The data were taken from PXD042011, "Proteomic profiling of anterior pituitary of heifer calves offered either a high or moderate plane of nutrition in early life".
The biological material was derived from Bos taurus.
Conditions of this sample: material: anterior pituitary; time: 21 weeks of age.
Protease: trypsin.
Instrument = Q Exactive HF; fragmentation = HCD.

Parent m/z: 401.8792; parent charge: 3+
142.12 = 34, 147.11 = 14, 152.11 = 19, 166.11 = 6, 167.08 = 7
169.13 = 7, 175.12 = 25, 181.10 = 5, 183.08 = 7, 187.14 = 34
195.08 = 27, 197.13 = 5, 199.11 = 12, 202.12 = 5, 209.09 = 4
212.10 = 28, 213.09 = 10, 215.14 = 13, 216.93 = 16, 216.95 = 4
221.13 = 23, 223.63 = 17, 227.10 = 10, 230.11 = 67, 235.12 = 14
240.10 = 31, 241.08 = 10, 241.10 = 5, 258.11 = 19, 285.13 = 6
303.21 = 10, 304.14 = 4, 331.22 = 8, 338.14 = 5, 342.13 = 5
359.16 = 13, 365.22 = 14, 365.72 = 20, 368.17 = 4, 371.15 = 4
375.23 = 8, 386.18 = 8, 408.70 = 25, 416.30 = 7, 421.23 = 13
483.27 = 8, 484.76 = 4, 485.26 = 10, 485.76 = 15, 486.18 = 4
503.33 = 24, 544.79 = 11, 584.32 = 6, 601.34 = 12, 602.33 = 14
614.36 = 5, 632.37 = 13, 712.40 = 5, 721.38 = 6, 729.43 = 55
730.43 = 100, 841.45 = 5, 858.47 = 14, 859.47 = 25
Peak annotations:
  175.12 y1
  483.27 y4
  584.32 y5
  721.38 b7
  183.08 b2-17
Interpretation: AQPSVHTPNPR
Confidence in the match: fairly confident
Lower-ranked matches: none found
Precursor mass error: +0.1 ppm | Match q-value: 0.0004 | Observed mass: 1202.616 Da
Probably co-isolated: LTQEPESIRK (3+), giving y1 147.11, b2 215.14, y2 303.21, y3 416.30, y4 503.33, y5 632.37, y6 729.43, y7 858.47